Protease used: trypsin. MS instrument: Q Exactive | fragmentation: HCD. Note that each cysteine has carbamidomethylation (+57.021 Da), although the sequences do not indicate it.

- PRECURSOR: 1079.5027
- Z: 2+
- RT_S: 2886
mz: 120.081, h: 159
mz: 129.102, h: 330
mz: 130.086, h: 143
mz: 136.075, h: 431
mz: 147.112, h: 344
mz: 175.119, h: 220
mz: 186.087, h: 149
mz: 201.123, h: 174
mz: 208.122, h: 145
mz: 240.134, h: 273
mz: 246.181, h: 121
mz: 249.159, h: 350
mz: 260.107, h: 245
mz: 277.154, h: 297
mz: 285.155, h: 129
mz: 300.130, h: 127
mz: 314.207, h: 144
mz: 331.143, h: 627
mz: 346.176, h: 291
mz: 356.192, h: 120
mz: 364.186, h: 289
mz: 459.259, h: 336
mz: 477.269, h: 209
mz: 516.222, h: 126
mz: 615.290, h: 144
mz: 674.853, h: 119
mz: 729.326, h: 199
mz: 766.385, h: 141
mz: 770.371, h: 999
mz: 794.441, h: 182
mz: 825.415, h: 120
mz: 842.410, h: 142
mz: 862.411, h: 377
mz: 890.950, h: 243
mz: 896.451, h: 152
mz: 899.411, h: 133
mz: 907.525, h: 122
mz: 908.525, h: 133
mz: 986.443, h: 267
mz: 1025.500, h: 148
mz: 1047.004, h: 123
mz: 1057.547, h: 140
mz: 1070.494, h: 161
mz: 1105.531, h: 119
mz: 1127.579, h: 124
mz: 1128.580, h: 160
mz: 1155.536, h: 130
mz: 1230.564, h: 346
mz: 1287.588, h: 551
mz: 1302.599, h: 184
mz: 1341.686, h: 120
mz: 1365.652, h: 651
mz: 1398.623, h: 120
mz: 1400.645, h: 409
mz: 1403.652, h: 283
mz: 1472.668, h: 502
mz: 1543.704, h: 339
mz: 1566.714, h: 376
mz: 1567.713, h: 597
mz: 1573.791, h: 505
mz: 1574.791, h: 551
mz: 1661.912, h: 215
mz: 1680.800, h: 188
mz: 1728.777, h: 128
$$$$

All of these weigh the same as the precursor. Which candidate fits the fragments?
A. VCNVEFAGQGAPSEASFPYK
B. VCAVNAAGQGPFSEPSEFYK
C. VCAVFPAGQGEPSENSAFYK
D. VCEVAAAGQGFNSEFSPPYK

Answer: B

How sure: 0.99
Explained peaks:
  120.081 imm. F
  129.102 y1-18
  130.086 y1-17
  136.075 imm. Y
  147.112 y1
  260.107 b2
  285.155 AVN internal
  331.143 b3
  356.192 AVNA internal
  615.290 b6
  770.371 y6
  899.411 y7
  986.443 y8
  1070.494 parent-18^2
  1230.564 y10
  1287.588 y11
  1398.623 y12-17
  1472.668 y13
  1543.704 y14
  1728.777 y16